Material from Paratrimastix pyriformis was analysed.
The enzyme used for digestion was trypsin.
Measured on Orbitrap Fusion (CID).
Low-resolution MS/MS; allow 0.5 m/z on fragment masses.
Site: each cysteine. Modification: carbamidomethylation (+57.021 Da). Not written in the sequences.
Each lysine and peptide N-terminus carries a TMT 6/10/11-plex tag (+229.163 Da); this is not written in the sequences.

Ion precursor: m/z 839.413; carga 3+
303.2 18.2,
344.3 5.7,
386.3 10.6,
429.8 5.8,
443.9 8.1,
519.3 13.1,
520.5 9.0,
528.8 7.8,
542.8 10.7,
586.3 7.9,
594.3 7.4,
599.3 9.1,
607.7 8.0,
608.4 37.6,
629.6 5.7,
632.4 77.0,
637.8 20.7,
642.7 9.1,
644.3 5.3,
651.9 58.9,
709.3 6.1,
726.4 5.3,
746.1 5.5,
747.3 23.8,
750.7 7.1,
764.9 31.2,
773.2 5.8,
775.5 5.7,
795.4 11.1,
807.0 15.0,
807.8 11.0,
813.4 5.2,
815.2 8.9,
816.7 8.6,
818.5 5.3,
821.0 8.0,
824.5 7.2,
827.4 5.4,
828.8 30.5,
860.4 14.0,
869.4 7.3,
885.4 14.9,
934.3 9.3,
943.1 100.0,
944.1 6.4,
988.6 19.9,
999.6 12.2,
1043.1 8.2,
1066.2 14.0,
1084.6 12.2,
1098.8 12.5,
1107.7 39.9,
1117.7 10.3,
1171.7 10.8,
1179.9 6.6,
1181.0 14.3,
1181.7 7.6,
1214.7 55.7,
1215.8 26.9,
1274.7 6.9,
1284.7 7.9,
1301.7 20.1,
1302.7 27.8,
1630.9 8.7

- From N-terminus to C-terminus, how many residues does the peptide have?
  Length: 19 residues.

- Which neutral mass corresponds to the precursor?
  Taking the proton mass 1.00728 off the m/z and then multiplying by 3 gives 2515.217 Da.

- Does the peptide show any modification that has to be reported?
  No reportable modification.

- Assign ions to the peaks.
  303.2: y2+ +QR, 519.3: y4+ +SE, 632.4: y5+ +L, 747.3: y6+ +D, 860.4: y7+ +I, 988.6: y8+ +Q, 1117.7: y9+ +E, 1214.7: y10+ +P, 1301.7: y11+ +S, 1630.9: y14+ +PTM, 1066.2: y18++, 386.3: b1+ +R, 726.4: b4+ +PGW, 443.9: b5++ +C, 1084.6: b7+ +PT, 542.8: b7++, 1302.7: b9+ +MS, 764.9: b11++ +PE, 828.8: b12++ +Q, 885.4: b13++ +I, 943.1: b14++ +D, 999.6: b15++ +L, 1043.1: b16++ +S, 1107.7: b17++ +E, 1171.7: b18++ +Q, 807.0: y14-H2O++, 934.3: b14-H2O++, 1098.8: b17-H2O++, 1215.8: y10+ iso1

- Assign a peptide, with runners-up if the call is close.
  {"RPGWCPTMSPEQIDLSEQR": "99%"}

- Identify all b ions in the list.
  b1, b4, b5, b7, b9, b11, b12, b13, b14, b15, b16, b17 and b18.

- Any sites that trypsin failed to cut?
  The peptide contains none.